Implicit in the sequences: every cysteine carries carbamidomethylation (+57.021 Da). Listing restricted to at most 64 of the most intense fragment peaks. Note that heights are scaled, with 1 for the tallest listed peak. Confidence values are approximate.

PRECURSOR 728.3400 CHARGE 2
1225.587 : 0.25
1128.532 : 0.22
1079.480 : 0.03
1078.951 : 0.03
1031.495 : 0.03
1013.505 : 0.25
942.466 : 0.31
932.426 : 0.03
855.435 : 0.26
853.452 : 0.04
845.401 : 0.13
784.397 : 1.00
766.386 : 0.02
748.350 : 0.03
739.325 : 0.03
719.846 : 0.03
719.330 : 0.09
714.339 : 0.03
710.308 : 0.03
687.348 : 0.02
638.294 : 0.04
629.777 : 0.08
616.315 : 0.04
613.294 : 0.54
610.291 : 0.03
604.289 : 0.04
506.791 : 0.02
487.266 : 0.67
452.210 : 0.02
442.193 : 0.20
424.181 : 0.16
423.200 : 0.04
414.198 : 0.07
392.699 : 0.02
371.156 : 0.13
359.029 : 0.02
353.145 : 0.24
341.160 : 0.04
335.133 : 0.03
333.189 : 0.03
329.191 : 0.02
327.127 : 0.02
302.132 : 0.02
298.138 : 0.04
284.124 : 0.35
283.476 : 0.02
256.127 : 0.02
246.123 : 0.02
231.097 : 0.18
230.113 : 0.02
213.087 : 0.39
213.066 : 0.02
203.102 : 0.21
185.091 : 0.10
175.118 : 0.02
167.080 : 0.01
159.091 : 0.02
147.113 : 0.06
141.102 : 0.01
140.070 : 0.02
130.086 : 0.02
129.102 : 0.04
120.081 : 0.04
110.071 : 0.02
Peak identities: 147.113 y1 +K | 333.189 y2 +W | 487.266 y4 +PG | 616.315 y5 +E | 687.348 y6 +A | 784.397 y7 +P | 392.699 y7(2+) | 855.435 y8 +A | 942.466 y9 +S | 1013.505 y10 +A | 1128.532 y11 +D | 1225.587 y12 +P | 613.294 y12(2+) | 231.097 b2 +TE | 129.102 y1-H2O | 130.086 y1-NH3 | 766.386 y7-H2O | 604.289 y12-H2O(2+) | 213.087 b2-H2O | 203.102 a2 | 719.330 precursor-H2O(2+) | 230.113 int ASA | 256.127 int SAP | 284.124 int PDA | 298.138 int PAE | 341.160 int PGW | 371.156 int PDAS | 442.193 int PDASA | 452.210 int PAEPG | 638.294 int PAEPGW | 159.091 W immonium
Best hit: TEPDASAPAEPGWK (prob. 0.99)
Modifications: none | Formula: C64H94N16O23 | Precursor error: -1.6 ppm | Protein's organism: Homo sapiens | Measured neutral mass: 1454.665 Da | Order taken from the database: T1-E2, P11-G12

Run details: Sample source (organism): Homo sapiens. Ion dissociation was performed by HCD.